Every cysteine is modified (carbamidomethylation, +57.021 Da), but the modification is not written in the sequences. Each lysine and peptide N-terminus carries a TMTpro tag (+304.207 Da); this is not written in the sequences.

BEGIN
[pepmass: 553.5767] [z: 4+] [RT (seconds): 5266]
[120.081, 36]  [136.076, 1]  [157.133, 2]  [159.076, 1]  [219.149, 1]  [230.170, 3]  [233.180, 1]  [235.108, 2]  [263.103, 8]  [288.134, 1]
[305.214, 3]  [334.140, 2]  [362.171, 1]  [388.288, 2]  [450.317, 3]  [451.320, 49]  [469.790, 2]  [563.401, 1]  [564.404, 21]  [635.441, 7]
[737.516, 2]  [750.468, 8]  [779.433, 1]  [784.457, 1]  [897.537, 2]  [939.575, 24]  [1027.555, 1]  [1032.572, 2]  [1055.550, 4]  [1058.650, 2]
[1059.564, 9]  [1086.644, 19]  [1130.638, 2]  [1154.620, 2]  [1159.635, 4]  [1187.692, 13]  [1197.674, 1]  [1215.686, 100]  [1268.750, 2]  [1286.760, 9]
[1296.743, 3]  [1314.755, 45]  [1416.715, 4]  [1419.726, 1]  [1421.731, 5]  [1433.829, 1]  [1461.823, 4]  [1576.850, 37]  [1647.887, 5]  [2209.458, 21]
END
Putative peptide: KSDFEVFDALK
Match confidence: 99%
Precursor mass error: +0.4 ppm | Share of listed intensity explained: 83% | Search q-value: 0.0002 | Protein's organism: Rattus norvegicus
Annotated peaks: {"120.081": "immonium F", "235.108": "int. DF-CO", "263.103": "int. DF", "305.214": "cleaved tag", "334.140": "int. FDA", "362.171": "int. VFD", "451.320": "y1", "564.404": "y2", "635.441": "y3", "737.516": "b1", "750.468": "y4", "897.537": "y5", "939.575": "b3", "1058.650": "a4", "1086.644": "b4", "1187.692": "a5", "1197.674": "b5-H2O", "1215.686": "b5", "1286.760": "a6", "1296.743": "b6-H2O", "1314.755": "b6", "1433.829": "a7", "1461.823": "b7", "1576.850": "b8", "1647.887": "b9"}

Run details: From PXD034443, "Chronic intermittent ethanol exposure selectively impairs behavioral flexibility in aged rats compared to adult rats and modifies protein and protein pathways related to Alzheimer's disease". The specimen is from Rattus norvegicus. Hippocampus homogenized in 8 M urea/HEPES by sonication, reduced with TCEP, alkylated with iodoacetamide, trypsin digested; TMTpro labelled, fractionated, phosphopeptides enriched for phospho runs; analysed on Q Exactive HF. Recorded for this sample: material: hippocampus; time: young adult (8 weeks old at start); tmt mix: ethanol gavage and water gavage rats; fraction: 7. Proteolysis was carried out with trypsin. The data come from Q Exactive HF.